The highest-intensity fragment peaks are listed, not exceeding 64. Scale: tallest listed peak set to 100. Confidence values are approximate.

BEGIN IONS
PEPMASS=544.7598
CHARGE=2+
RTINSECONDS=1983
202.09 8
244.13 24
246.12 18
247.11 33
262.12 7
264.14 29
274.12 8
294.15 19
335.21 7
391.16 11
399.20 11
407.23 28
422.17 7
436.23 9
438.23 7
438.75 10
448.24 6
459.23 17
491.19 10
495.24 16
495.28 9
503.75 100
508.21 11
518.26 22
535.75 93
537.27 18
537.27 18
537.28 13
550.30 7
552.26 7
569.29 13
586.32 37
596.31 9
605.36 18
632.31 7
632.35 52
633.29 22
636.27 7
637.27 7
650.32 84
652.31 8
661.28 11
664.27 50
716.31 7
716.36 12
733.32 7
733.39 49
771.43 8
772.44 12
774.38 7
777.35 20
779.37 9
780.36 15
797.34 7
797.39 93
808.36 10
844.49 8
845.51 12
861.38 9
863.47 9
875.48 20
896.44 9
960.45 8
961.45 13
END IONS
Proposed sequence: QYFNELM[Oxidation]K
Estimated probability: 0.99
Matched intensity: 49% | Bonds covered: 5 of 7
Peaks accounted for: 294.15: y2, 407.23: y3, 650.32: y5, 797.39: y6, 399.20: y6++, 960.45: y7, 518.26: y4-H2O, 586.32: y5-CH4SO, 632.31: y5-H2O, 633.29: y5-NH3, 733.39: y6-CH4SO, 780.36: y6-NH3, 274.12: b2-H2O, 422.17: b3-NH3, 664.27: b5-H2O, 777.35: b6-H2O, 264.14: a2, 535.75: precursor-H2O++, 262.12: internal-FN

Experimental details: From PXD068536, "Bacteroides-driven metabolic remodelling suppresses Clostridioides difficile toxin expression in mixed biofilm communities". Taxon: Phocaeicola dorei CL02T00C15. Recorded for this sample: strain: CL02T00C15; medium: SAB+ broth. Protease used: trypsin. The spectra were recorded on timsTOF Pro.